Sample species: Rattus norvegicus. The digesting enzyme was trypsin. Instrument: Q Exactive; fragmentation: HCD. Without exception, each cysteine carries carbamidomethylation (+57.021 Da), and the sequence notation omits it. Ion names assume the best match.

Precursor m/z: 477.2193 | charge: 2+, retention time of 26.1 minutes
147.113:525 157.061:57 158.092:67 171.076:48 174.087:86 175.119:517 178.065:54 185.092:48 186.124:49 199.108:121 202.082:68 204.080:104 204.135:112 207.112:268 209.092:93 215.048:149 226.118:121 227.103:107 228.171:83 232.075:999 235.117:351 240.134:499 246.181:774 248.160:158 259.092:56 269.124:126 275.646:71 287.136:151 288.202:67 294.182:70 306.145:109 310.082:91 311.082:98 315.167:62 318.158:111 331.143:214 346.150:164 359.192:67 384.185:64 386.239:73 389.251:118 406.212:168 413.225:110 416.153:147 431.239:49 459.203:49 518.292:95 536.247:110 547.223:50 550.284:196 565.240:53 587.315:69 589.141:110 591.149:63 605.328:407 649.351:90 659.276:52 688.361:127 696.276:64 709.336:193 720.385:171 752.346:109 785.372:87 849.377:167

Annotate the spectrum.
175.119 is y(1); 288.202 is y(2); 389.251 is y(3); 518.292 is y(4); 605.328 is y(5); 752.346 is y(6); 202.082 is b(2); 158.092 is y(1)-NH3; 587.315 is y(5)-H2O; 688.361 is y(6)-CH4SO; 174.087 is a(2)

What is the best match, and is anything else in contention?
1) NSM[+15.9949]SETLR [highly likely, 90%]
Another precursor seems to contribute: SFAVHTHR, charge 2, m/z 477.75; its peaks: 306.145 is b(3); 413.225 is y(3); 550.284 is y(4); 649.351 is y(5); 720.385 is y(6)